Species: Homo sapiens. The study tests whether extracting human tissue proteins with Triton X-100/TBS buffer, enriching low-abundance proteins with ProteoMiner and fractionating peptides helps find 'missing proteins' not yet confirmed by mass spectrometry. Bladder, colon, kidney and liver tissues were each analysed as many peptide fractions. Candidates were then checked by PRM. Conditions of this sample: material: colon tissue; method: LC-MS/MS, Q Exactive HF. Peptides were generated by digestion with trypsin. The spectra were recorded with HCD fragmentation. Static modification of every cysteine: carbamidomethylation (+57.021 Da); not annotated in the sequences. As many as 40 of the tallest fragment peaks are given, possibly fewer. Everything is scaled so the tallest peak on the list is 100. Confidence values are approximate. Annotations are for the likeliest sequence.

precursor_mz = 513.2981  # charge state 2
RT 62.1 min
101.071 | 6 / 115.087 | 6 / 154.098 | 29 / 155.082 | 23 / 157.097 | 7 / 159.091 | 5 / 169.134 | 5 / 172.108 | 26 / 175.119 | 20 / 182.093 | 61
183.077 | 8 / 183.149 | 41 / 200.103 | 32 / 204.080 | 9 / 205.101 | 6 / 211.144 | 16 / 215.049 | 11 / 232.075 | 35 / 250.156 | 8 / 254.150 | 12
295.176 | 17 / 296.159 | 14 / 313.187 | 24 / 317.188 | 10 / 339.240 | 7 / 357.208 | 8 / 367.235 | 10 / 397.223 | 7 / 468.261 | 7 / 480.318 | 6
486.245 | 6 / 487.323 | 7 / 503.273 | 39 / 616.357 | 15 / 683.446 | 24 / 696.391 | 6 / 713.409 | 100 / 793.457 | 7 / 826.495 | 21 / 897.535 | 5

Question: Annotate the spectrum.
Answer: y1+ 175.119 | y4+ 503.273 | y5+ 616.357 | y6+ 713.409 | y6++ 357.208 | y7+ 826.495 | y8+ 897.535 | b2+ 200.103 | b3+ 313.187 | y4-NH3+ 486.245 | b2-H2O+ 182.093 | b2-NH3+ 183.077 | b3-H2O+ 295.176 | b3-NH3+ 296.159 | a1+ 101.071 | a2+ 172.108 | internal-LP-CO 183.149 | internal-LP 211.144 | internal-PIW 397.223 | internal-PIWA 468.261 | imm. W 159.091

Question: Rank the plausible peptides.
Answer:
1. QALPIWAAR	confident

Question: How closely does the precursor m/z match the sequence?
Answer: Calc. m/z 513.2982, error -0.1 ppm.

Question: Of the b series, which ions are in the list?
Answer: b2 and b3.